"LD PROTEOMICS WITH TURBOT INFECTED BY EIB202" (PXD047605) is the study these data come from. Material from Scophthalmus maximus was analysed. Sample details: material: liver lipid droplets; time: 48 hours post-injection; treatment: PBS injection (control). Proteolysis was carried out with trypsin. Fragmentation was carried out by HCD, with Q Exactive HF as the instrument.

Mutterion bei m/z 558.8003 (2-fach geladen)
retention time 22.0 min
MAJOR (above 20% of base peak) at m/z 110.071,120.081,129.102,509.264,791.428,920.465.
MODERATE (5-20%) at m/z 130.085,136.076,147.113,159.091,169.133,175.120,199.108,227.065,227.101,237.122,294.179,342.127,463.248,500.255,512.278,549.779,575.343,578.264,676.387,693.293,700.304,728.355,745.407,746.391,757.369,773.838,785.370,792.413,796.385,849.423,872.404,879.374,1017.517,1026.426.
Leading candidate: VPEDTSSILR
Reliability: almost certain, 99%
Lower-ranked matches: n/a
Modified residues: none | Chemical formula: C47H81N13O18 | Precursor mass error: +3.4 ppm | Matched intensity: 47% | Bond coverage: 6 of 9 | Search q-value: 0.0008 | Precursor neutral mass: 1115.586 Da | Order taken from the database: S6-L9
Identified fragments: 175.120 (y1); 575.343 (y5); 676.387 (y6); 791.428 (y7); 920.465 (y8); 1017.517 (y9); 509.264 (y9^2); 500.255 (y9-H2O^2); 169.133 (a2); 199.108 (int. PE-CO); 227.101 (int. PE); 342.127 (int. PED)